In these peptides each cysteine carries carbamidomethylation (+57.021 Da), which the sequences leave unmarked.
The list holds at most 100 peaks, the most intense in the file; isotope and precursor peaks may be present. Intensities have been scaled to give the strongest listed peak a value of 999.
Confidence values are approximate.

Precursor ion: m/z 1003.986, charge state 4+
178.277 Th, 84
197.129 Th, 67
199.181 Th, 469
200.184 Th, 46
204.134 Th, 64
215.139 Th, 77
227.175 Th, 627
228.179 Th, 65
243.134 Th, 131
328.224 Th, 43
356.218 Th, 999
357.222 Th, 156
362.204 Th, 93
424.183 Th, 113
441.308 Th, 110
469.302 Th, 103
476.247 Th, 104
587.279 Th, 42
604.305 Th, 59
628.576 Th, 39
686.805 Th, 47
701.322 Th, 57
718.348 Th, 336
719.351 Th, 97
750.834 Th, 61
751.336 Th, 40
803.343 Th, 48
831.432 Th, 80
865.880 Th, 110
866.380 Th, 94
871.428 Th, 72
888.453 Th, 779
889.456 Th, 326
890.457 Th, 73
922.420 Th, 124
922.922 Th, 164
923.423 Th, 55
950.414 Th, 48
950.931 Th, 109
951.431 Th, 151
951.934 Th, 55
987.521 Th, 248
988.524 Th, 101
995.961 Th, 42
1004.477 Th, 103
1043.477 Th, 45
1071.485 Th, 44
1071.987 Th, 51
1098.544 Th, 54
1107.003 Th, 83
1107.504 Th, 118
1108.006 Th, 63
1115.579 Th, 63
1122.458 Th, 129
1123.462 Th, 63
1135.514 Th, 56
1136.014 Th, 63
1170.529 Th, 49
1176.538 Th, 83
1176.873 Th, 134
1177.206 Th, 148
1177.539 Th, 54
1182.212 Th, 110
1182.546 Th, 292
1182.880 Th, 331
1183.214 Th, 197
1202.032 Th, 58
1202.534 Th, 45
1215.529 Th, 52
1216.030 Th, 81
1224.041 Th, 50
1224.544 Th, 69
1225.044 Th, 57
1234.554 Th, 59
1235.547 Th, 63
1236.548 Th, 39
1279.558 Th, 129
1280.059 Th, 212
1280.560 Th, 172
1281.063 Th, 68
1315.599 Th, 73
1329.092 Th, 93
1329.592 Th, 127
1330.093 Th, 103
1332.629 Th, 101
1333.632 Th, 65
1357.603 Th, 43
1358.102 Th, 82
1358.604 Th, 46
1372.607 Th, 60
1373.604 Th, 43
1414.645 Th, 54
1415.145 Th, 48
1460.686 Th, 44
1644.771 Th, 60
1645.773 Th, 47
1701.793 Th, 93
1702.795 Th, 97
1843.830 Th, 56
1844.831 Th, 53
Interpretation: ILEIPGPGDNQHFGDLHQTELGPSGAGCQVGINQNGTGK
Chance of being right: 0.99
Runners-up: none
Modified residues: only the fixed ones; Molecular formula: C170H266N52O59S; Explained intensity: 61%; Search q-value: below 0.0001; Protein match: Enhancer of mRNA-decapping protein 3 (EDC3, Q96F86); Protein positions: 64-102; Organism: Homo sapiens; Measured neutral mass: 4011.915 Da; Order not fixed by the main ion series: P5-L21, P23-S24, G25-A26, G27-C28, G36-T37, G38-K39
Fragment assignments: 199.18 (a2) | 200.18 (a2 isotope) | 204.13 (y2) | 215.14 (internal-LE-CO) | 227.18 (b2) | 228.18 (b2 isotope) | 243.13 (internal-LE) | 328.22 (a3) | 356.22 (b3) | 357.22 (b3 isotope) | 362.20 (y4) | 424.18 (internal-PGPGD) | 441.31 (a4) | 469.30 (b4) | 476.25 (y5) | 587.28 (y6-NH3) | 604.31 (y6) | 701.32 (y7-NH3) | 718.35 (y7) | 719.35 (y7 isotope) | 831.43 (y8) | 871.43 (y9-NH3) | 888.45 (y9) | 889.46 (y9 isotope) | 890.46 (y9 2nd isotope) | 987.52 (y10) | 988.52 (y10 isotope) | 1098.54 (y11-NH3) | 1115.58 (y11) | 1182.21 (y35^3+) | 1182.55 (y35^3+ isotope) | 1182.88 (y35^3+ 2nd isotope) | 1183.21 (y35^3+ 3rd isotope) | 1315.60 (y13-NH3) | 1332.63 (y13) | 1333.63 (y13 isotope) | 1460.69 (y15) | 1644.77 (y17) | 1645.77 (y17 isotope) | 1701.79 (y18) | 1702.80 (y18 isotope)

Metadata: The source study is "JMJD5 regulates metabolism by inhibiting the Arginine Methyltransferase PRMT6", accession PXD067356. The study covers Homo sapiens and Mus musculus. Enzymatic digestion was performed using trypsin. Instrument: Orbitrap Fusion Lumos, HCD.